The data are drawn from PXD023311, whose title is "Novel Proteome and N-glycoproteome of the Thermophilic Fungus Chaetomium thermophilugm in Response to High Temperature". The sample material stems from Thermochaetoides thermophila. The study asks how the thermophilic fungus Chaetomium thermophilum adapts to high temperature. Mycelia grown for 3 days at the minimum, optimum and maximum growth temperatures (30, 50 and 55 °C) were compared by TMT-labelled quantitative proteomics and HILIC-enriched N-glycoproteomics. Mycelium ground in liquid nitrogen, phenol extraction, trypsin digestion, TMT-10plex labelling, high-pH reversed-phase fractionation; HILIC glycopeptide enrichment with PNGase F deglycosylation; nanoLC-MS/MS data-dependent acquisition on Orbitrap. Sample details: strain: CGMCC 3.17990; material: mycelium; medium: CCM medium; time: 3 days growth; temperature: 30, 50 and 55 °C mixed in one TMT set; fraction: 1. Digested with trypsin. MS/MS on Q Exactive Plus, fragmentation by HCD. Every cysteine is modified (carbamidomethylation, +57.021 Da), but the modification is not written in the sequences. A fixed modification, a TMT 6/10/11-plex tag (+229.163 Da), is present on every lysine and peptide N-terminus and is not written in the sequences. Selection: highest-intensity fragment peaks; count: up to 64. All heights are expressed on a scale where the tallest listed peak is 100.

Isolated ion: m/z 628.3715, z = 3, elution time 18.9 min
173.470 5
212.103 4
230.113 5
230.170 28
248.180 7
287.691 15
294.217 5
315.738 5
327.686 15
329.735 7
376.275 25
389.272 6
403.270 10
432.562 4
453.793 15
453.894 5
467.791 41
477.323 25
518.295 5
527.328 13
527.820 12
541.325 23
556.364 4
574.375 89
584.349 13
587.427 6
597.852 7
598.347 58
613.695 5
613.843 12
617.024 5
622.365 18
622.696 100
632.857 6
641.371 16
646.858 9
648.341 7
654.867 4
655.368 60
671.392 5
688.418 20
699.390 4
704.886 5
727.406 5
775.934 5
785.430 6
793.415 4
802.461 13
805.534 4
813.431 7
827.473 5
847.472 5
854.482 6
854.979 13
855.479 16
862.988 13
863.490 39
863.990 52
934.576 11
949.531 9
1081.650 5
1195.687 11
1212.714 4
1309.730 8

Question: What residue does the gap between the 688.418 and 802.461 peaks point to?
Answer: Peak-to-peak difference 114.043; matches asparagine (N), residue mass 114.043.

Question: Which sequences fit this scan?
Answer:
1. KAFEFNNPTK [99%]

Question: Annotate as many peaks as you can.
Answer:
* 212.103 = int(NP)
* 230.170 = intact tag
* 287.691 = y3++
* 294.217 = b1++
* 329.735 = b2++
* 376.275 = y1
* 403.270 = b3++
* 467.791 = b4++
* 477.323 = y2
* 541.325 = b5++
* 556.364 = y3-H2O
* 574.375 = y3
* 587.427 = b1
* 598.347 = b6++
* 622.365 = precursor-H2O+++
* 622.696 = precursor-NH3+++
* 646.858 = b7-NH3++
* 655.368 = b7++
* 671.392 = y4-NH3
* 688.418 = y4
* 785.430 = y5-NH3
* 802.461 = y5
* 805.534 = b3
* 934.576 = b4
* 949.531 = y6
* 1081.650 = b5
* 1195.687 = b6
* 1309.730 = b7

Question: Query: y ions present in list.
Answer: y1, y2, y3, y4, y5 and y6.

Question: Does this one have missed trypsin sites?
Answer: Number missed: 1, directly after K1.

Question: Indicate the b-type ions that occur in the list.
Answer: b1, b2, b3, b4, b5, b6 and b7.